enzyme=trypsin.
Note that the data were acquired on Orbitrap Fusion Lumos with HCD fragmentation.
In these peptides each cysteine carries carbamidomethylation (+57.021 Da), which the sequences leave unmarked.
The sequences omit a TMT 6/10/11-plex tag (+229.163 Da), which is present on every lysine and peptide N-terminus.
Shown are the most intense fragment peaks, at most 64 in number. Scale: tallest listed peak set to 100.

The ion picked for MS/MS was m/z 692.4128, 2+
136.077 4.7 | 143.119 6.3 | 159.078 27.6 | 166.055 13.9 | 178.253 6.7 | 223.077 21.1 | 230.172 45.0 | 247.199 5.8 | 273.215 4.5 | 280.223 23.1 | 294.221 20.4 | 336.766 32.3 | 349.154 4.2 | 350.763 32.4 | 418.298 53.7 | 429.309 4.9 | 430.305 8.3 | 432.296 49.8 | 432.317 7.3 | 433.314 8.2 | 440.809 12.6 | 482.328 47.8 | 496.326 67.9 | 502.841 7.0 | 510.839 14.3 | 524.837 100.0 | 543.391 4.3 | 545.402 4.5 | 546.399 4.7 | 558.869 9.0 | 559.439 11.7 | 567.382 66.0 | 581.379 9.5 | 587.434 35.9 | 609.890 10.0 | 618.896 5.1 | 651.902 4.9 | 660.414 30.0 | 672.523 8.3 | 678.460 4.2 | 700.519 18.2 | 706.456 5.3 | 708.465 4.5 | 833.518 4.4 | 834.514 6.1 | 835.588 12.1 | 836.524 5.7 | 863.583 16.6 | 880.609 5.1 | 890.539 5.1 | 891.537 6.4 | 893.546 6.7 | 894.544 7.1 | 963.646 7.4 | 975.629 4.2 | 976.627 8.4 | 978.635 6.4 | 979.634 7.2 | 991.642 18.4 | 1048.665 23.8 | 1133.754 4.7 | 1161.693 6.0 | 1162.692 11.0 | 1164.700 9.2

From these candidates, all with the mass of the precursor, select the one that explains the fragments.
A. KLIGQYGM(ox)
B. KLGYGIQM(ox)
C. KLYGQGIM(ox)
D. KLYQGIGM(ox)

Answer: D, KLYQGIGM(ox).

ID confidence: 99%
Peaks accounted for: Y immonium 136.077, y2-CH4SO 159.078, y1 166.055, y2 223.077, cleaved tag 230.172, int(YQG) 349.154, b4^2 496.326, b5^2 524.837, a1 559.439, b6^2 581.379, b1 587.434, b7^2 609.890, p-CH4SO^2 660.414, a2 672.523, b2 700.519, a3 835.588, b3 863.583, a4 963.646, b4 991.642, b5 1048.665